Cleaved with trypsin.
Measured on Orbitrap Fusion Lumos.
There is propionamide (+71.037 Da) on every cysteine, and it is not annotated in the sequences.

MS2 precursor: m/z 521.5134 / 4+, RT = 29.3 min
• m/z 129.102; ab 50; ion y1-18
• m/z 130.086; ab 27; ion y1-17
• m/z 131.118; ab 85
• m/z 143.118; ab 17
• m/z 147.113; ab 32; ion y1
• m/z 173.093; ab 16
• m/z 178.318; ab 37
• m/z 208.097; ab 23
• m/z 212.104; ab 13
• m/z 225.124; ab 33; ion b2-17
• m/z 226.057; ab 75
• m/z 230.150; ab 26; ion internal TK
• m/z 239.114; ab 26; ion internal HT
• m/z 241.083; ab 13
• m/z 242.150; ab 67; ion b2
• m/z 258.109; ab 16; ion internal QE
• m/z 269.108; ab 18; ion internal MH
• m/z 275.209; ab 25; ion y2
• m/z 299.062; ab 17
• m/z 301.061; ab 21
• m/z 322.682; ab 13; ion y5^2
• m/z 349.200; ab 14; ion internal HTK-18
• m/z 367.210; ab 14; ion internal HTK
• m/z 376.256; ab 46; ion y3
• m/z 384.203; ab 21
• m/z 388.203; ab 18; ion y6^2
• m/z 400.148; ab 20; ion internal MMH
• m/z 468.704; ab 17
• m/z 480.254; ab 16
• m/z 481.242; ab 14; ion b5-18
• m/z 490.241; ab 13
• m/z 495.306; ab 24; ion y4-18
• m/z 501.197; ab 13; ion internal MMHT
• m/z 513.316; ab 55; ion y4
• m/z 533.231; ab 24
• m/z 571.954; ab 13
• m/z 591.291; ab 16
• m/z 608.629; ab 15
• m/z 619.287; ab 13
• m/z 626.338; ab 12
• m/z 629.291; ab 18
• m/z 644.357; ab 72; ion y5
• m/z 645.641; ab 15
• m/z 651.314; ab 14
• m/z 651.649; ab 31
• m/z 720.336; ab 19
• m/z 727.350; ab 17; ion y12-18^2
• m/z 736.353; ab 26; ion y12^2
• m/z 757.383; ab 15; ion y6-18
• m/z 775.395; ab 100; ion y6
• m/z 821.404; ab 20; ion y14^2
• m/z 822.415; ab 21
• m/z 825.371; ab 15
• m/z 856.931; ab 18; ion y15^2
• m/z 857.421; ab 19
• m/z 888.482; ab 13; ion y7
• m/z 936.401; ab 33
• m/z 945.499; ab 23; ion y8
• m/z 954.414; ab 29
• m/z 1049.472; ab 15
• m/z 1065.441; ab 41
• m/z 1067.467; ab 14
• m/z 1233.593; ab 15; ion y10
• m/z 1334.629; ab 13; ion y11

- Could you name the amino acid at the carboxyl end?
  K, lysine.

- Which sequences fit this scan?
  {"LQEAGIHTCNGLMMHTKK": "very strong"}

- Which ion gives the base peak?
  That peak, m/z 775.395, is y6: the last 6 residues (MMHTKK), charge 1+.